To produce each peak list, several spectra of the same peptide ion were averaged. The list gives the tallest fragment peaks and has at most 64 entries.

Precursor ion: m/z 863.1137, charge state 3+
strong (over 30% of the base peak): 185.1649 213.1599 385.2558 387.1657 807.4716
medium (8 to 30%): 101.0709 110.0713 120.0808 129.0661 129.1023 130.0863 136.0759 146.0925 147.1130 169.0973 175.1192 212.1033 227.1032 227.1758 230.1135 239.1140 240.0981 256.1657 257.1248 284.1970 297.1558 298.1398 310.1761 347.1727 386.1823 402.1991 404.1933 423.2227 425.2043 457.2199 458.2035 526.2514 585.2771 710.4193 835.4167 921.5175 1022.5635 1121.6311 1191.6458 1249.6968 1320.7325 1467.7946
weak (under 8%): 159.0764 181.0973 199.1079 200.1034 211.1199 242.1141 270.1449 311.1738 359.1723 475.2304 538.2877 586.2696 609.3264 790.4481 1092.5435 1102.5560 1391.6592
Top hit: VIASTKPAQTTVYLEQPEAIDYK with a sodium ion in place of a proton (+21.982 Da); the site is not settled 0.90
Peaks accounted for: 101.0709 is imm Q, 129.1023 is y(1)-H2O, 130.0863 is y(1)-NH3, 136.0759 is imm Y, 147.1130 is y(1), 185.1649 is a(2), 213.1599 is b(2), 284.1970 is b(3), 297.1558 is PAQ internal, 298.1398 is PEA internal, 310.1761 is y(2), 311.1738 is y(2)+i, 402.1991 is AQTT internal, 425.2043 is y(3), 526.2514 is PEAID internal, 538.2877 is y(4), 609.3264 is y(5), 835.4167 is y(7)

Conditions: Biological source: Escherichia coli. Acquired with HCD fragmentation.